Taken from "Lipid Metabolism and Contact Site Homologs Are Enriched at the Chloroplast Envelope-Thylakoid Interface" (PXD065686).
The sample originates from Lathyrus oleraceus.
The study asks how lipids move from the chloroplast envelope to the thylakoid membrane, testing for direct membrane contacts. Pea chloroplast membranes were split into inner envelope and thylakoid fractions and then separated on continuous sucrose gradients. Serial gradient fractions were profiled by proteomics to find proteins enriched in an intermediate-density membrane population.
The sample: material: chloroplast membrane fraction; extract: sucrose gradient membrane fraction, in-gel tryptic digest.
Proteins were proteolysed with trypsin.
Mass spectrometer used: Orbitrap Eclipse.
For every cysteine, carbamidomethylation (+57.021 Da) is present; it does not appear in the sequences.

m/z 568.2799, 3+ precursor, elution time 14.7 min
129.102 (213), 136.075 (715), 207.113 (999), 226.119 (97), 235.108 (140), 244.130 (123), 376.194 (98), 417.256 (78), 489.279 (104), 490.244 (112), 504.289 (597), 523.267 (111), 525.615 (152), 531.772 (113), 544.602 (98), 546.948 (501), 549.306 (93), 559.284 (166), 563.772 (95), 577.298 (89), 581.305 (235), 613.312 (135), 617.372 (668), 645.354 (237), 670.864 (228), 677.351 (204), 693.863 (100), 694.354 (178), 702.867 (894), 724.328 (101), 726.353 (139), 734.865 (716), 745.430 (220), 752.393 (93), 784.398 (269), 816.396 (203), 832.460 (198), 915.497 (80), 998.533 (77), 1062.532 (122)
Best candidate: AYDKVM[+15.9949]M[+15.9949]SQLSNRK 0.99
Modified residues: oxidation on M6 and oxidation on M7; Chemical formula: C70H119N21O24S2; Monoisotopic mass: 1701.8178 Da; Intensity explained: 84%; Bonds covered: 10 of 13; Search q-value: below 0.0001; Organism: Pisum sativum; Measured neutral mass: 1701.818 Da
Peak annotations: 129.102 is y1-H2O, 136.075 is immonium Y, 207.113 is a2, 235.108 is b2, 244.130 is internal DK, 417.256 is y3, 490.244 is y12^3, 504.289 is y4, 531.772 is y9-CH4SO^2, 544.602 is y13^3, 546.948 is parent-CH4SO^3, 549.306 is a5, 559.284 is b5-H2O, 563.772 is y9^2, 577.298 is b5, 617.372 is y5, 645.354 is y11-CH4SO^2, 677.351 is y11^2, 702.867 is y12-CH4SO^2, 724.328 is b6, 726.353 is y12-NH3^2, 734.865 is y12^2, 745.430 is y6, 784.398 is y13-CH4SO^2, 816.396 is y13^2, 832.460 is y7, 915.497 is y8-CH4SO, 1062.532 is y9-CH4SO